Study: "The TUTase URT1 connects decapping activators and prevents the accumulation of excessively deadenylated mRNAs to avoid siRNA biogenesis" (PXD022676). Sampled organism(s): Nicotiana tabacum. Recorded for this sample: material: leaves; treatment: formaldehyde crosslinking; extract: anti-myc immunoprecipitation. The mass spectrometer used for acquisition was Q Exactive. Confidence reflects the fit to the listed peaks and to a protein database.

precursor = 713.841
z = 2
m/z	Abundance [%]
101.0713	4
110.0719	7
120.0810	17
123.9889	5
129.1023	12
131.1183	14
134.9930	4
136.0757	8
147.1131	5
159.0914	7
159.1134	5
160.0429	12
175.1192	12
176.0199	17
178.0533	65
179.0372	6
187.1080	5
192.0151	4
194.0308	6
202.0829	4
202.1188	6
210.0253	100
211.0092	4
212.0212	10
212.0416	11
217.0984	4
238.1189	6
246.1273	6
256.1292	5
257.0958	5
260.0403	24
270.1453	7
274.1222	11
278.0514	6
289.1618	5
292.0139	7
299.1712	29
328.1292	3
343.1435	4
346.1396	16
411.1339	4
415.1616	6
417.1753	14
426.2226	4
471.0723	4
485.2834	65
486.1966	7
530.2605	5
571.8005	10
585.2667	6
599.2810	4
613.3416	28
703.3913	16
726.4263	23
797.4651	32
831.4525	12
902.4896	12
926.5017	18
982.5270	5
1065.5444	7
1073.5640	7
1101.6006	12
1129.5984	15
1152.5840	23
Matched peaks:
y1 +R	175.1192
y2 +N	289.1618
y4 +PV	485.2834
y5 +Q	613.3416
y6 +L	726.4263
y7 +A	797.4651
y8 +E	926.5017
b2 +VS	187.1080
y10-H3PO4 2+	571.8005
b3-H3PO4	256.1292
a2	159.1134
immonium Q	101.0713
immonium F	120.0810
Assignment: VSS(ph)FEALQPVNR
Match confidence: fairly confident
Modified residues: phosphorylation on S3
Molecular formula: C59H96N17O22P
Theoretical neutral mass: 1425.6653 Da
Backbone bonds with an ion: 8 of 11
Observed mass: 1425.667 Da